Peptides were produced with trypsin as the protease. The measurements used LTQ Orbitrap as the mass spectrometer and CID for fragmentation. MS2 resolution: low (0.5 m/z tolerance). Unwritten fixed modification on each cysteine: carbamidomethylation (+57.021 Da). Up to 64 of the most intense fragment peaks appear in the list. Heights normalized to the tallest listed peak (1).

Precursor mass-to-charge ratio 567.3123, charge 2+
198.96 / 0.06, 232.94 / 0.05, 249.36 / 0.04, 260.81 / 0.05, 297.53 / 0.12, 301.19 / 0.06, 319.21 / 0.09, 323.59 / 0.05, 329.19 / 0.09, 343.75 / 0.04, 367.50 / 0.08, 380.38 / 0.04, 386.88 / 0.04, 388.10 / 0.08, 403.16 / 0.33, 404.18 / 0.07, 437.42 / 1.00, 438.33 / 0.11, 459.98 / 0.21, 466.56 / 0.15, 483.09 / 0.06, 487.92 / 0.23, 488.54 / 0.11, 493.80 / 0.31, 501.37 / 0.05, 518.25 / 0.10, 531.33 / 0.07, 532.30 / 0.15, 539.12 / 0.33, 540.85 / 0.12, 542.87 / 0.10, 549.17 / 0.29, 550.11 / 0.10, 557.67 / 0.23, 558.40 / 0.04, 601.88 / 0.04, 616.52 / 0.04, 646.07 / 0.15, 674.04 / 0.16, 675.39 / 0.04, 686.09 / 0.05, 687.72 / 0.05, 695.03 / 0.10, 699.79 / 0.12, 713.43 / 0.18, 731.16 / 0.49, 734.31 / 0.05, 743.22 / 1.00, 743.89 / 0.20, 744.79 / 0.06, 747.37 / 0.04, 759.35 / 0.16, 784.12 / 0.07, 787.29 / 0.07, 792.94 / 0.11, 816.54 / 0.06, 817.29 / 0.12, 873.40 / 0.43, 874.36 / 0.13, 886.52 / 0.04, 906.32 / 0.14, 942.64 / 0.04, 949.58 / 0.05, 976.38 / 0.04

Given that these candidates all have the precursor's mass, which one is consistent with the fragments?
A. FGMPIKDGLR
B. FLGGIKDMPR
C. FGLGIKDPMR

Pick B, FLGGIKDMPR.

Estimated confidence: confident, 99%
Fragment ions:
m/z 403.16: y3
m/z 518.25: y4
m/z 646.07: y5
m/z 323.59: y5^2
m/z 759.35: y6
m/z 873.40: y8
m/z 437.42: y8^2
m/z 493.80: y9^2
m/z 731.16: b7
m/z 232.94: a2
m/z 404.18: y3 M+1
m/z 874.36: y8 M+1